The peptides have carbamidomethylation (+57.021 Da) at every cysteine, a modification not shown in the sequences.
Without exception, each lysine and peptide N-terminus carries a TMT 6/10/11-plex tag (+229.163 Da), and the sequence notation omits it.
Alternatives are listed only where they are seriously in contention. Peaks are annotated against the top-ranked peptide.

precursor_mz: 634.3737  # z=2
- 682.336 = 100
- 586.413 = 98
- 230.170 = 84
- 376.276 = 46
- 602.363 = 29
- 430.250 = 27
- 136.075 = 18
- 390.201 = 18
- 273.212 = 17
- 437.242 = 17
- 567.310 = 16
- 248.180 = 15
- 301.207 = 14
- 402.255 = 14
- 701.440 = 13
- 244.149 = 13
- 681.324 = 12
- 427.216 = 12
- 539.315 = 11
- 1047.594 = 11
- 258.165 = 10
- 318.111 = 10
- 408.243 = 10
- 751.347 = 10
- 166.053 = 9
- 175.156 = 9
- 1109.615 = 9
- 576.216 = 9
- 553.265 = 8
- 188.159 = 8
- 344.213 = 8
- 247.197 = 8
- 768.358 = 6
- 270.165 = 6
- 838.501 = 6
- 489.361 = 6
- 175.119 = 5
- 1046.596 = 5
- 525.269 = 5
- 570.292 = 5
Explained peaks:
  230.170 tag ion
  273.212 a1
  301.207 b1
  376.276 y1
  390.201 b5(2+)
  402.255 a2
  430.250 b2
  489.361 y2
  539.315 a3
  567.310 b3
  586.413 y3
  682.336 b4
  701.440 y4
  838.501 y5
Proposed sequence: AEHDPLK
Confidence: very strong, 99%
Other candidates: none
PTMs: only the fixed ones
Molecular formula: C51[13C]8H96N12[15N]2O16
Mass error: -0.7 ppm
Intensity explained: 64%
Bond coverage: 6 of 6
Source protein: Cytoplasmic polyadenylation element-binding protein 2 (Cpeb2, Q812E0)
Order not fixed by the main ion series: none

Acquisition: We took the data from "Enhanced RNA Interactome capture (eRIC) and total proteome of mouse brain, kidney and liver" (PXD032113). The sample material stems from Mus musculus. Experimental condition: strain: C57BL/6J; genotype: wild type. Protease: trypsin. Instrument used: Orbitrap Fusion Lumos.